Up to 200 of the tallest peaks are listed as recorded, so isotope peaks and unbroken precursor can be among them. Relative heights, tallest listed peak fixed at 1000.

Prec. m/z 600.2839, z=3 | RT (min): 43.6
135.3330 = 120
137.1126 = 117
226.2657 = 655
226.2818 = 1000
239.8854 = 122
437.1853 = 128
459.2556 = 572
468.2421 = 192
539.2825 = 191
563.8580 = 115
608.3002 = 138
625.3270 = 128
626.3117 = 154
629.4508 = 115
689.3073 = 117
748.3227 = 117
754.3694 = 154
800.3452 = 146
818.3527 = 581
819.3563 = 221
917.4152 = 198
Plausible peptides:
1. LPQEASQQVEDDPTGGK (confidence 98%)
Modified residues: none
Molecular formula: C74H119N21O31
Theoretical neutral mass: 1797.8381 Da
Error: -4.6 ppm
From protein: Splicing factor 3B subunit 3 (CHLRE_08g372800v5, A0A2K3DHC5)
Residues: 1056-1072
Taxon: Chlamydomonas reinhardtii
Precursor neutral mass: 1797.830 Da
Residues the ladder does not order: L1-E4, P13-K17
Assigned peaks: 459.2556 y5, 468.2421 b4, 539.2825 b5, 608.3002 b6-H2O, 626.3117 b6, 689.3073 y7, 754.3694 b7, 800.3452 y8-H2O, 818.3527 y8, 819.3563 y8 M+1, 917.4152 y9

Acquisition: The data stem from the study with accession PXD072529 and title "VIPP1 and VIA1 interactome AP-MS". Species listed for the study: Synechocystis sp. PCC 6803 and Chlamydomonas reinhardtii. Proteolysis was carried out with trypsin. Fragmentation was carried out by HCD.